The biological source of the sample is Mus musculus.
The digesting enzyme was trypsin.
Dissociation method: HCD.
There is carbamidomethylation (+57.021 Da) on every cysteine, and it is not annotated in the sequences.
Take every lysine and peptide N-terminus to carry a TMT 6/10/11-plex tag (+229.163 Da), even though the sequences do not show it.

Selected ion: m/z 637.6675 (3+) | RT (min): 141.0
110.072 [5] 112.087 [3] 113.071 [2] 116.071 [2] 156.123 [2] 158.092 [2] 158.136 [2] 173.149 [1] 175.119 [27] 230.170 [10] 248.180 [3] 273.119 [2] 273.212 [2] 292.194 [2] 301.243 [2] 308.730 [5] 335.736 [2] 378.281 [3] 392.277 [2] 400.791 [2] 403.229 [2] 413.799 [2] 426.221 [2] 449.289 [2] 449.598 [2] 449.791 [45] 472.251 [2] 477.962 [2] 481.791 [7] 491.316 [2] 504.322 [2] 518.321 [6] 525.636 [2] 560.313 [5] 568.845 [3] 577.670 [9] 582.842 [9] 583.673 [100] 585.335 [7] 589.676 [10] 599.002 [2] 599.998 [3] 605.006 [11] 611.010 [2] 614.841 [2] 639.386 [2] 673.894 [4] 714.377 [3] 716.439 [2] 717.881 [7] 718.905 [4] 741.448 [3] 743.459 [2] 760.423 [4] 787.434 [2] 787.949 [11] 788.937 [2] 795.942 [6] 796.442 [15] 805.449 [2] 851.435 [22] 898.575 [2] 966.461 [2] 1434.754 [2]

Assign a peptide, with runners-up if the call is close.
M(+15.99)KLDHELS(+79.97)LDR
Match probability: 99%

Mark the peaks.
110.072 imm. H | 112.087 imm. R-NH3 | 158.092 y1-NH3 | 175.119 y1 | 230.170 cleaved tag | 273.119 y2-NH3 | 403.229 y3 | 426.221 y7-H3PO4(2+) | 472.251 y4-H3PO4 | 481.791 b4(2+) | 585.335 y5-H3PO4 | 605.006 prec-H3PO4(3+) | 614.841 b6(2+) | 714.377 y6-H3PO4 | 716.439 b2-H2O | 718.905 y10-H3PO4(2+) | 851.435 y7-H3PO4 | 898.575 b4-CH4SO | 966.461 y8-H3PO4